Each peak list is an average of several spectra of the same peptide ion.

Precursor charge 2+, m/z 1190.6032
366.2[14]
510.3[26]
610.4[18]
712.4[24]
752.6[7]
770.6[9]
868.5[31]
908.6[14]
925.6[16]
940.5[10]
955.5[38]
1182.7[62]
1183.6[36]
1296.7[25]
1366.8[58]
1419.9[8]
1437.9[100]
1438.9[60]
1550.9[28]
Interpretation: DSLNPTTTIAAINLSGSDVHEPK (high, 90%)
Modified residues: none; Monoisotopic mass: 2379.1918 Da; Explained intensity: 87%
Peak identities:
* 1437.9 = y14
* 1182.7 = y11
* 1438.9 = y14 isotope
* 1366.8 = y13
* 955.5 = y9
* 1183.6 = y11 isotope
* 868.5 = y8
* 1550.9 = y15
* 510.3 = y4 or b5-NH3
* 712.4 = b7-NH3
* 610.4 = b6-H2O
* 925.6 = b9-H2O
* 1419.9 = y14-H2O

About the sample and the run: Species of origin: Zea mays. Fragmentation type: HCD. MS2 resolution: low (0.5 m/z tolerance).